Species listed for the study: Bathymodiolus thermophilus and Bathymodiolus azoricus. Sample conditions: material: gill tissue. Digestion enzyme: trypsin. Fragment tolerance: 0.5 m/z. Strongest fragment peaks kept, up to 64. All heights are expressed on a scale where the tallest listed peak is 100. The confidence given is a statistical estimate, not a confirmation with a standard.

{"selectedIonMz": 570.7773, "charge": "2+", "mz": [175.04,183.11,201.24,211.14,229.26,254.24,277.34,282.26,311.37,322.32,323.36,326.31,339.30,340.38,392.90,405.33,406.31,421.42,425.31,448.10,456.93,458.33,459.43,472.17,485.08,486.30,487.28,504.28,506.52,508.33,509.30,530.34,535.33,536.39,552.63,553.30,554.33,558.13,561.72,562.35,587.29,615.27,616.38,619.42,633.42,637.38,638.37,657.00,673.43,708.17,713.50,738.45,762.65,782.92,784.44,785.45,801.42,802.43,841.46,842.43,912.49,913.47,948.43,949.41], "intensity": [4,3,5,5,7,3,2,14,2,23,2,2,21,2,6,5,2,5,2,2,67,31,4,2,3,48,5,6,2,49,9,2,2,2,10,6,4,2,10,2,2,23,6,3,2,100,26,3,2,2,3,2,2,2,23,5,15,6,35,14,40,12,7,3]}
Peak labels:
y1	175.04
y2	322.32
y3	508.33
y4	637.38
y5	784.44
y5^2+	392.90
y6	841.46
y6^2+	421.42
y7	912.49
y7^2+	456.93
b2	229.26
b5	504.28
b6	633.42
y4-H2O	619.42
b2-H2O	211.14
b3-H2O	282.26
b4-H2O	339.30
b5-H2O	486.30
b6-H2O	615.27
b7-H2O	801.42
b8-H2O	948.43
a2	201.24
prec-H2O^2+	561.72
b5-H2O isotope	487.28
y3 isotope	509.30
b6-H2O isotope	616.38
y4 isotope	638.37
y5 isotope	785.45
b7-H2O isotope	802.43
y6 isotope	842.43
y7 isotope	913.47
b8-H2O isotope	949.41
Candidate peptides: {"EVAGFEWFR": "firm, 99%"}
Modified residues: none
Monoisotopic mass: 1139.5400 Da
Precursor error: +0.0 ppm
Backbone bonds with an ion: 7 of 8
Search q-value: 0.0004
Measured neutral mass: 1139.540 Da
Order not fixed by the main ion series: E1-V2